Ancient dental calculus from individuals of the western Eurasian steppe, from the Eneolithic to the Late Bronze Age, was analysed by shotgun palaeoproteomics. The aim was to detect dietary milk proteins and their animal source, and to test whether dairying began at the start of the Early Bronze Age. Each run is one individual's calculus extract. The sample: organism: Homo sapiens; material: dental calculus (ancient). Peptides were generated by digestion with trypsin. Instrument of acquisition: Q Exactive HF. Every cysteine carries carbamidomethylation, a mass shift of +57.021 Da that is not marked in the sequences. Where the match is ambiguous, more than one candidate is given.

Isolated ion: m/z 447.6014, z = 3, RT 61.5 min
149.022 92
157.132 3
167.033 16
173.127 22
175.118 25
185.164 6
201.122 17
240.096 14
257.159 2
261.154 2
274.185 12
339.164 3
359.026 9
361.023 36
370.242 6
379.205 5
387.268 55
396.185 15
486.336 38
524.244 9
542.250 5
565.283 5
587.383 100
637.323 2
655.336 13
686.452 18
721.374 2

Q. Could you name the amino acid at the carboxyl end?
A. It is arginine (R).

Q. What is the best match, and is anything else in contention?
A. EQVGAGLVTVLVR [0.99]

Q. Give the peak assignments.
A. 587.383 y5, 387.268 y3, 486.336 y4, 175.118 y1, 173.127 internal-VT-CO, 686.452 y6, 201.122 internal-VT, 396.185 b4-H2O, 240.096 b2-H2O, 655.336 b7, 274.185 y2, 524.244 b6-H2O, 370.242 y3-NH3, 542.250 b6, 339.164 b3-H2O, 637.323 b7-H2O, 257.159 y2-NH3

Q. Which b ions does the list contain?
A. b6 and b7.

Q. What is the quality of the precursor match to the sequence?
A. The deviation from the calculated m/z of 447.6014 is 0.0 ppm.

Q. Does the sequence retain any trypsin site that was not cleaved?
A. None.

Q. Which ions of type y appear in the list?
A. y1, y2, y3, y4, y5 and y6.